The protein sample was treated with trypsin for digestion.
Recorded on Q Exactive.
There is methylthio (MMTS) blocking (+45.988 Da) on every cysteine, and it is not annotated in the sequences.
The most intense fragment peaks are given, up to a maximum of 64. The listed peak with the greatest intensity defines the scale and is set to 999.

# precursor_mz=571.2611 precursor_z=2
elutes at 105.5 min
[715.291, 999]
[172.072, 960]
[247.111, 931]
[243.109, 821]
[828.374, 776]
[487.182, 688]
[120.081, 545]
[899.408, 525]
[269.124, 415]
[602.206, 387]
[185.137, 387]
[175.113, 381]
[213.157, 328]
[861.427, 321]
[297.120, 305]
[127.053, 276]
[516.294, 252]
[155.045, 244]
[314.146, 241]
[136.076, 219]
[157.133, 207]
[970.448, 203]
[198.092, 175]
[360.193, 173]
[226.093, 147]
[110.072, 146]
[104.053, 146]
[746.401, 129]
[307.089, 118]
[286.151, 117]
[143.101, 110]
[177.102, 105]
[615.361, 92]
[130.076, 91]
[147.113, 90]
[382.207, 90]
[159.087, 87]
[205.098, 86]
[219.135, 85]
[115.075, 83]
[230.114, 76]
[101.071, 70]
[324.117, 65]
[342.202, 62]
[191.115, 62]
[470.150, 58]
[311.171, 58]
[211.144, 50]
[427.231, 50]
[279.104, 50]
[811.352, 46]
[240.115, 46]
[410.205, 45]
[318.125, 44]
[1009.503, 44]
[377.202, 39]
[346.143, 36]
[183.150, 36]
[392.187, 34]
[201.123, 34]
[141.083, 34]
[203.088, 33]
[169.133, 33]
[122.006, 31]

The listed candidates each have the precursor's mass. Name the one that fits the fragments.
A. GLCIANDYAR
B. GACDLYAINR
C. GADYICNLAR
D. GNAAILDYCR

Choice D, GNAAILDYCR.

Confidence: 99%
Identified fragments: y2 at 324.12, y3 at 487.18, y4 at 602.21, y5 at 715.29, y6 at 828.37, y7 at 899.41, y8 at 970.45, b2 at 172.07, b3 at 243.11, b4 at 314.15, b5 at 427.23, y2-NH3 at 307.09, y3-NH3 at 470.15, y6-NH3 at 811.35, b2-NH3 at 155.05, b4-NH3 at 297.12, b5-NH3 at 410.21, a4 at 286.15, internal-ILD at 342.20, imm(Y) at 136.08